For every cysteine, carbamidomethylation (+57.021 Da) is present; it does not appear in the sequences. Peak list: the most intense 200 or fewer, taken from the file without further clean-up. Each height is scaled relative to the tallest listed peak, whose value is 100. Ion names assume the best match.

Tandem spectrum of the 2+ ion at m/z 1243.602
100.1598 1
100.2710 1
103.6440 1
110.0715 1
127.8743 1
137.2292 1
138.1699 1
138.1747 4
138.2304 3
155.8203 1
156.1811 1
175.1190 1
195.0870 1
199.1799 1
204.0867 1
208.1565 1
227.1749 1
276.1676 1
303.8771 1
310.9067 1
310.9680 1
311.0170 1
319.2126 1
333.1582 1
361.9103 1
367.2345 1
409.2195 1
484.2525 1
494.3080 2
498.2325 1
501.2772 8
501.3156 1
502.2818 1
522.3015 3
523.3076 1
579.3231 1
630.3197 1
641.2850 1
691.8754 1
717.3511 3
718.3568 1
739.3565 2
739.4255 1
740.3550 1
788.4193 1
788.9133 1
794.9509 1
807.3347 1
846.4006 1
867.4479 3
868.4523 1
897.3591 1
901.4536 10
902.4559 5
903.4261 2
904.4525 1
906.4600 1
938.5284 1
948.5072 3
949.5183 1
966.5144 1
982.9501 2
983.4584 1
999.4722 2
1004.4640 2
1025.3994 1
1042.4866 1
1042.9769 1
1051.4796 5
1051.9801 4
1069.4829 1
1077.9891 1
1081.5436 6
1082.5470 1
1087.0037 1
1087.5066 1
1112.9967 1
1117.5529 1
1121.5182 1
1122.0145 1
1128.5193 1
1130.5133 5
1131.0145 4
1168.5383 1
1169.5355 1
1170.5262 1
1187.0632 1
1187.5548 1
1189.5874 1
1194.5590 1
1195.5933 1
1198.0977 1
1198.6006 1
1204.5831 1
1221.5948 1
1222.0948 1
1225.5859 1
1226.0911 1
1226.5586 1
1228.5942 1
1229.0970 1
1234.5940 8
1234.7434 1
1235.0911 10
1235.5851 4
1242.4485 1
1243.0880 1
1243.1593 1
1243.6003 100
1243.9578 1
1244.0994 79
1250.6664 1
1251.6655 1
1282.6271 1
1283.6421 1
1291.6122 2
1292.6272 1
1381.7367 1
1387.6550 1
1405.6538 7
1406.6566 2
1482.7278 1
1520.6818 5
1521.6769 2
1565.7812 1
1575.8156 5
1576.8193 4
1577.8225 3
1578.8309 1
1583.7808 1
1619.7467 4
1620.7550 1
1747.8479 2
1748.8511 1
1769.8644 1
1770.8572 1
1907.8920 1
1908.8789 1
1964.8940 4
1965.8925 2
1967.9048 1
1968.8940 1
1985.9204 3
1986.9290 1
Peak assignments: 110.0715 (Imm-H); 175.1190 (y1); 195.0870 (int(HG)); 199.1799 (a2); 227.1749 (b2); 276.1676 (y2); 367.2345 (b4-H2O); 409.2195 (int(ISAH)); 484.2525 (y4-NH3); 494.3080 (a5); 501.2772 (y4); 502.2818 (y4 M+1); 522.3015 (b5); 523.3076 (b5 M+1); 579.3231 (b6); 630.3197 (y5); 717.3511 (y6); 718.3568 (y6 M+1); 739.3565 (b7); 740.3550 (b7 M+1); 846.4006 (y7); 867.4479 (b8); 868.4523 (b8 M+1); 903.4261 (y8); 938.5284 (a9); 948.5072 (b9-H2O); 949.5183 (b9-H2O M+1); 966.5144 (b9); 982.9501 (y18(2+)); 983.4584 (y18(2+) M+1); 1004.4640 (y9); 1042.4866 (y19-H2O(2+)); 1051.4796 (y19(2+)); 1051.9801 (y19(2+) M+1); 1077.9891 (y20-H2O(2+)); 1081.5436 (b10); 1082.5470 (b10 M+1); 1087.0037 (y20(2+)); 1087.5066 (y20(2+) M+1); 1117.5529 (y10); 1121.5182 (y21-H2O(2+)); 1122.0145 (y21-NH3(2+)); 1130.5133 (y21(2+)); 1131.0145 (y21(2+) M+1); 1187.0632 (y22(2+)); 1187.5548 (y22(2+) M+1); 1195.5933 (b11); 1204.5831 (y11); 1234.5940 (precursor-H2O(2+)); 1235.0911 (precursor-H2O(2+) M+1); 1235.5851 (precursor-H2O(2+) M+2); 1243.6003 (precursor(2+)); 1244.0994 (precursor(2+) M+1); 1282.6271 (b12); 1291.6122 (y12); 1387.6550 (y13-H2O); 1405.6538 (y13); 1406.6566 (y13 M+1); 1482.7278 (b14); 1520.6818 (y14); 1521.6769 (y14 M+1); 1565.7812 (b15-H2O); 1583.7808 (b15); 1619.7467 (y15); 1620.7550 (y15 M+1); 1747.8479 (y16); 1748.8511 (y16 M+1); 1769.8644 (b17); 1770.8572 (b17 M+1); 1907.8920 (y17); 1964.8940 (y18); 1965.8925 (y18 M+1); 1967.9048 (b19-H2O); 1968.8940 (b19-H2O M+1); 1985.9204 (b19); 1986.9290 (b19 M+1)
Best hit: IISAHGCKVDNSSLTGESEPQTR, secure
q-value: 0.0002
Source protein: Sodium/potassium-transporting ATPase subunit alpha-3 (ATP1A3, P13637)
Protein's organism: Homo sapiens
Order not fixed by the main ion series: P20-Q21

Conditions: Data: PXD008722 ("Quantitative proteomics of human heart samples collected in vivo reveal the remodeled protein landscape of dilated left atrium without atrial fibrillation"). Sample: Homo sapiens. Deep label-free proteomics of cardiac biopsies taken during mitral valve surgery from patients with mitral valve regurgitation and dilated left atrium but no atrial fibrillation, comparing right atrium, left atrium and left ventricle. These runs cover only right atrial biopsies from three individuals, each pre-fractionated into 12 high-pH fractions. The sample: material: right atrium biopsy; clinical group: mitral valve regurgitation; fraction: 9. Enzyme: trypsin. The spectra come from Q Exactive, and fragmentation was by HCD.